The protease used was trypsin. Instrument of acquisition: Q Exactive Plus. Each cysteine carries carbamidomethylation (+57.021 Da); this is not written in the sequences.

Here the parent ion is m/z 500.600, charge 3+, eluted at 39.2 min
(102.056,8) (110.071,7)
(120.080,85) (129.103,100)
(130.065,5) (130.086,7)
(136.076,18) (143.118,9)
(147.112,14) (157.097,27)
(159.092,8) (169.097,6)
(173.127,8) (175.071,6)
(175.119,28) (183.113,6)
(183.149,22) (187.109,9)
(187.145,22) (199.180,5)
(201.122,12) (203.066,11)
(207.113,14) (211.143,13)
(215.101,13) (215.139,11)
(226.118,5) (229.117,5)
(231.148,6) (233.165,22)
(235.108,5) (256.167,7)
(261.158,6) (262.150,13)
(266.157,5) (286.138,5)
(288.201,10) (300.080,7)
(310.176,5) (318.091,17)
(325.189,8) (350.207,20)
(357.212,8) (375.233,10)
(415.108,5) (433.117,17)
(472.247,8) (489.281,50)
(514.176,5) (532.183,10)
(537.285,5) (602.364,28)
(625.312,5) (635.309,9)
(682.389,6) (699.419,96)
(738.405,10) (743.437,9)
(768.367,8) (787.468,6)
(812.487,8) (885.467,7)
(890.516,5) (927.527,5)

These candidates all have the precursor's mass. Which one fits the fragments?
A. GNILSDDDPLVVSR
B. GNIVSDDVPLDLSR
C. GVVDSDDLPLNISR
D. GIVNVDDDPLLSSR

Best fit: C
Ion types: b and y; matched: 2 for A, 3 for B, 11 for C and 2 for D.

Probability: 0.90
Ions assigned:
175.12,y(1)+
262.15,y(2)+
375.23,y(3)+
489.28,y(4)+
602.36,y(5)+
699.42,y(6)+
350.21,y(6)++
812.49,y(7)+
927.53,y(8)+
157.10,b(2)+
256.17,b(3)+
472.25,y(4)-NH3+
682.39,y(6)-NH3+
129.10,a(2)+
173.13,internal-IS-CO
175.07,internal-DS-CO
183.11,internal-IS-H2O
183.15,internal-LP-CO
187.11,internal-VD-CO
201.12,internal-IS
203.07,internal-DS
211.14,internal-LP
215.10,internal-VD
229.12,internal-DL
300.08,internal-DSD-H2O
318.09,internal-DSD
325.19,internal-PLN
433.12,internal-DSDD